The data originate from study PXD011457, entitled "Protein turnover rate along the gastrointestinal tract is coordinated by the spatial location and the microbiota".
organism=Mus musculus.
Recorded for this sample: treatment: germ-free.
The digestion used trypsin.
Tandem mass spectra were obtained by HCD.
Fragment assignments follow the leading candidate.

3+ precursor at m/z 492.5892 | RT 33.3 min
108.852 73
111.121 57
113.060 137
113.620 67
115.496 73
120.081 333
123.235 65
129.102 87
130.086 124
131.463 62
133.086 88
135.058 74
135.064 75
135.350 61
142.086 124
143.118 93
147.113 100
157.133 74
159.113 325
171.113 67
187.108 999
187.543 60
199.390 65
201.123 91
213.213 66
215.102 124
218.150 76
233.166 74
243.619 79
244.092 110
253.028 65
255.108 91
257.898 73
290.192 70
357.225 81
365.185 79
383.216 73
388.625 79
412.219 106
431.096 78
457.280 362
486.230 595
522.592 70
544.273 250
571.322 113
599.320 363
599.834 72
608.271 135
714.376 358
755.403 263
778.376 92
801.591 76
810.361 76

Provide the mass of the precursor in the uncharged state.
1474.746 Da, calculated as (m/z − 1.00728) × 3.

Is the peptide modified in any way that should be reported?
Yes. The peptide carries the following: oxidation on M11.

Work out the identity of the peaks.
129.102 -> y1-H2O | 130.086 -> y1-NH3 | 143.118 -> internal GL-CO | 147.113 -> y1 | 171.113 -> internal GL | 187.108 -> a2 | 201.123 -> y2-NH3 | 215.102 -> b2 | 218.150 -> y2 | 243.619 -> b4^2+ | 244.092 -> internal DQ | 365.185 -> y3 | 486.230 -> b4 | 544.273 -> y5-CH4SO | 571.322 -> a5 | 599.320 -> b5 | 608.271 -> y5 | 714.376 -> y7-CH4SO | 755.403 -> b7 | 778.376 -> y7

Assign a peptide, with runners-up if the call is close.
DVDRIVGLDQM[+15.9949]AK - 99%

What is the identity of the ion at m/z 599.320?
The peak at m/z 599.320 is assigned to b5, which represents the first 5 residues (DVDRI), charge 1+.

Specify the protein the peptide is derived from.
Myosin-11 (Myh11, O08638), residues 621 to 633.